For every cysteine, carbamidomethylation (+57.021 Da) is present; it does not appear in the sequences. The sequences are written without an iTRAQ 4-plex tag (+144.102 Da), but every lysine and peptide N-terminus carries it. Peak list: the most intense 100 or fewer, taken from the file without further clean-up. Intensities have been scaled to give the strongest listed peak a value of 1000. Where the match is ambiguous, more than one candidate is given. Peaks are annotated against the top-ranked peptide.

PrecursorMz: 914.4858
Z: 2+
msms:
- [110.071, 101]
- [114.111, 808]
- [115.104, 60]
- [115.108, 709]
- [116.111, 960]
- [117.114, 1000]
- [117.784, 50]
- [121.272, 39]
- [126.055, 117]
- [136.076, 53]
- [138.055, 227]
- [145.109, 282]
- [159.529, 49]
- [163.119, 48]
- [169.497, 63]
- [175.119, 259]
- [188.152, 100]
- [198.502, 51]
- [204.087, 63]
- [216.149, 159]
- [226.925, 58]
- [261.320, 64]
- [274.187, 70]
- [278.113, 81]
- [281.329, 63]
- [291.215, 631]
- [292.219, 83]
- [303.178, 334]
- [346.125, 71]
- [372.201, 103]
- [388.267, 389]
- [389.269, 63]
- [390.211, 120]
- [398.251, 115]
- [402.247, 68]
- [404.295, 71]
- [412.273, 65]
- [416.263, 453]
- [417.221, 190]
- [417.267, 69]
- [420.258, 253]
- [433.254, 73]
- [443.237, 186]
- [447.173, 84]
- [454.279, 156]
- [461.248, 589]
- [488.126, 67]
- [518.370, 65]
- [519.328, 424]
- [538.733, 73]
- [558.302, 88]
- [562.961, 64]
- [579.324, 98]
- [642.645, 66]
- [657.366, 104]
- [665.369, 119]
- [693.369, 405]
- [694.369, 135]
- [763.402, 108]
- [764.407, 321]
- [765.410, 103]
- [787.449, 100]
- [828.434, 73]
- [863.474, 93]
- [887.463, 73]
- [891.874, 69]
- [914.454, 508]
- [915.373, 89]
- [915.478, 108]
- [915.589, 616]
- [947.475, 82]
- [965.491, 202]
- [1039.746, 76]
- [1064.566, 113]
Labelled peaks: 291.215 (y1 +K), 420.258 (y2 +E), 519.328 (y3 +V), 763.402 (y5 +ED), 965.491 (y7 +TT), 1064.566 (y8 +V), 216.149 (b1 +A), 303.178 (b2 +S), 416.263 (b3 +L), 579.324 (b4 +Y), 693.369 (b5 +N), 764.407 (b6 +A), 863.474 (b7 +V), 274.187 (y1-NH3), 402.247 (y2-H2O), 947.475 (y7-H2O), 398.251 (b3-H2O), 188.152 (a1), 388.267 (a3), 278.113 (internal-YN), 346.125 (internal-TED), 447.173 (internal-TTED), 136.076 (immonium Y), 145.109 (intact tag), 114.111 (reporter), 115.104 (reporter), 115.108 (reporter), 116.111 (reporter), 117.114 (reporter), 292.219 (y1 iso1), 389.269 (a3 iso1), 417.267 (b3 iso1), 694.369 (b5 iso1), 765.410 (b6 iso1)
Hits:
#1 ASLYNAVTTEDVEK (confident, 99%)
Mods: only the fixed ones | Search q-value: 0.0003 | Protein: Phosphoserine aminotransferase (Psat1, Q99K85) | Species: Mus musculus | Stretches of unproven order: E10-D11

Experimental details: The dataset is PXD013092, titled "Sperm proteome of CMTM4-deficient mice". The origin of the sample is Mus musculus. Conditions of this sample: material: sperm; itraq mix: Cmtm4 knockout and wild type. Proteolysis: trypsin. The measurements were made on Q Exactive.